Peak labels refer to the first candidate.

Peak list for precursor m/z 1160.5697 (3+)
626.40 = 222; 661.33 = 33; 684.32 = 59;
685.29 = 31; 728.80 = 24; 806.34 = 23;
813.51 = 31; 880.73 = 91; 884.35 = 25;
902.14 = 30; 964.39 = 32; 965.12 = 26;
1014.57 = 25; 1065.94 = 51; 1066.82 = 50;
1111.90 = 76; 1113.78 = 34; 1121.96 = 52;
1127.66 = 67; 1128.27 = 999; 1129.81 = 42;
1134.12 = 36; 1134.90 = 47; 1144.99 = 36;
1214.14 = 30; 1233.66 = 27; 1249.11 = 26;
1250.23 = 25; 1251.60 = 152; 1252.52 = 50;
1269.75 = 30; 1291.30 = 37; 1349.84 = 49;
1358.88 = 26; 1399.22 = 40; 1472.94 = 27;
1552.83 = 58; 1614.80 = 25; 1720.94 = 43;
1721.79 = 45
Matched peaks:
m/z 1128.27: parent-H3PO4+++
m/z 626.40: b10-H3PO4++
m/z 1251.60: b10-H3PO4+
m/z 880.73: b14++
m/z 684.32: y6+
m/z 1552.83: y15+
m/z 1252.52: b10-H3PO4+ iso1
m/z 1721.79: y17+ iso1
m/z 1720.94: y17+
m/z 685.29: y6+ iso1
m/z 813.51: y7+
m/z 1233.66: y24++
m/z 1249.11: b22++
m/z 884.35: y8+
m/z 1014.57: b7+
Peptide call: (+229.16)-LGAEEERPGT(+79.97)PELAPAPMQAAAVAEPMPSPR, 0.90
Molecular formula: C144[13C]4H241N39[15N]O50PS2
Calculated mass: 3478.6829 Da
Error: +1.3 ppm
Matched intensity: 67%
Taxon: Mus musculus
Order not shown by the fragments: L1-R7, P8-A14, P15-A16, P17-A22, P26-R31

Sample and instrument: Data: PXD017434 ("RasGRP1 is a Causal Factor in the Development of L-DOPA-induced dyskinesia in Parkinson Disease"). The sample derives from Mus musculus. Conditions of this sample: material: striatum; treatment: L-DOPA; extract: phosphopeptide enrichment (Fe-NTA). The peptides come from proteins digested with trypsin. MS2 spectra: CID, acquired on Orbitrap Fusion. Fragment tolerance: 0.5 m/z.